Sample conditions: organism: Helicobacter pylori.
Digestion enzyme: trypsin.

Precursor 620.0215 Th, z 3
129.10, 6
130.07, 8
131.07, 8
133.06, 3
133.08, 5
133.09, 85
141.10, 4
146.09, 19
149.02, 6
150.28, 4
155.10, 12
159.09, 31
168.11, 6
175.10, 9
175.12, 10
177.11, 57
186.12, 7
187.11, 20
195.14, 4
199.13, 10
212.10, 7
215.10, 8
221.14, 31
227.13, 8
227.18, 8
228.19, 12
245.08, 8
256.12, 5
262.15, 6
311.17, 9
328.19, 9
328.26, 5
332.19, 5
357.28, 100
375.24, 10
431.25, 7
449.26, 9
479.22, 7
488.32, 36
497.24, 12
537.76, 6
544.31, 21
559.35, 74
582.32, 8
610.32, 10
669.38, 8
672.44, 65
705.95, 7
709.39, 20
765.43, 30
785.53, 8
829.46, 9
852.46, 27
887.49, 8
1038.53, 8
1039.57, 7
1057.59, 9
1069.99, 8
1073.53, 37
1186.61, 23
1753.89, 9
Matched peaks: [(141.10, "b2-H2O 2+"), (175.12, "y1"), (262.15, "y2"), (375.24, "y3"), (488.32, "y4"), (559.35, "y5"), (672.44, "y6"), (829.46, "b7"), (1073.53, "b9"), (1186.61, "b10")]
Candidate sequences:
- K[+57.0215]LISC[+57.0215]GIDELLALISR (uncertain)
- [+57.0215]-KLISC[+57.0215]GIDELLALISR (outside chance)